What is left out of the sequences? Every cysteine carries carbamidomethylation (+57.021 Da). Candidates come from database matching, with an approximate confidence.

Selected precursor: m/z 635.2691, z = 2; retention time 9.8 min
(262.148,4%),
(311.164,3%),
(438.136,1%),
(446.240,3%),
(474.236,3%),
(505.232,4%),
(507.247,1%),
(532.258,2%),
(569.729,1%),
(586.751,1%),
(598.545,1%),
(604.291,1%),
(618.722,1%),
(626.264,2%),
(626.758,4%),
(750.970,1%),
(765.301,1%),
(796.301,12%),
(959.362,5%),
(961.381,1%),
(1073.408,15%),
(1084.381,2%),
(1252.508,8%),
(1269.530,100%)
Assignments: y2+ at 262.148; b3+ at 311.164; a4+ at 446.240; b4+ at 474.236; y4+ at 505.232; p-H2O++ at 626.264; p-NH3++ at 626.758; b6+ at 765.301; y6+ at 796.301; y7+ at 959.362; y8+ at 1073.408; p+ at 1269.530
Ranked matches:
1) PVNYCMQDSR (high)
PTMs: only the fixed ones
Molecular formula: C51H80N16O18S2
Matched intensity: 88%
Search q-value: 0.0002
Species: Akkermansia muciniphila
Stretches of unproven order: P1-V2, C5-M6, Q7-D8, S9-R10

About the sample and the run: The biological source of the sample is Akkermansia muciniphila ATCC BAA-835. The sample: strain: ATCC BAA-835; treatment: monoculture; medium: BHI base medium; material: cell pellet; time: 24 h. Proteins were cut into peptides with trypsin. The instrument in this experiment was timsTOF Pro.